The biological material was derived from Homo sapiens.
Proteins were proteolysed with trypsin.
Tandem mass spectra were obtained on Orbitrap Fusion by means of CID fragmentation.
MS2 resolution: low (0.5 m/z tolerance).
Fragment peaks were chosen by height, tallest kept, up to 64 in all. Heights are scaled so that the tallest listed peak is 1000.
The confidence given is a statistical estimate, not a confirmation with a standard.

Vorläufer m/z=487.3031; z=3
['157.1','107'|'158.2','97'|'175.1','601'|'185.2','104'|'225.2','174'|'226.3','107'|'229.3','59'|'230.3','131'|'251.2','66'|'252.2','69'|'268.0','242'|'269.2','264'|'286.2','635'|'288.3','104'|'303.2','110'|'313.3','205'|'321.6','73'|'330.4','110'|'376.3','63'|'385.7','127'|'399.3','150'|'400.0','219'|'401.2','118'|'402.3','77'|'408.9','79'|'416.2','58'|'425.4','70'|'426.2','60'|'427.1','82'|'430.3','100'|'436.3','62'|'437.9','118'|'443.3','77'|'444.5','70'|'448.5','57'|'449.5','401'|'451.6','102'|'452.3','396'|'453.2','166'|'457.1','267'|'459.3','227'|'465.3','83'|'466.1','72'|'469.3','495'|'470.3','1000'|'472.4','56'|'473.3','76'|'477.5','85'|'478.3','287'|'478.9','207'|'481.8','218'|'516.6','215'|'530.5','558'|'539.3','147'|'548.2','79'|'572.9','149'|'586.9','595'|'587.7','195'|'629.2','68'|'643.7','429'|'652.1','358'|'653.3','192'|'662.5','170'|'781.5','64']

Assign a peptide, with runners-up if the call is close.
(+229.16)-RIGLENFLLR - almost certain

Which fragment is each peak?
175.1 [y1 +R]; 288.3 [y2 +L]; 548.2 [y4 +FL]; 662.5 [y5 +N]; 400.0 [b5 2+]; 457.1 [b6 2+ +N]; 530.5 [b7 2+ +F]; 586.9 [b8 2+ +L]; 643.7 [b9 2+ +L]; 157.1 [y1-H2O]; 539.3 [b3-NH3]; 781.5 [b5-NH3]

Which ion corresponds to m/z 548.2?
Ion: y4. m/z: 548.2. Corresponds to the last 4 residues (FLLR), charge 1+.

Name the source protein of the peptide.
Sorting nexin-4 (SNX4, O95219), residues 155 to 164.

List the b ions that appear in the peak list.
b5, b6, b7, b8 and b9.

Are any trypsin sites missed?
The number of missed sites is 1: after R1.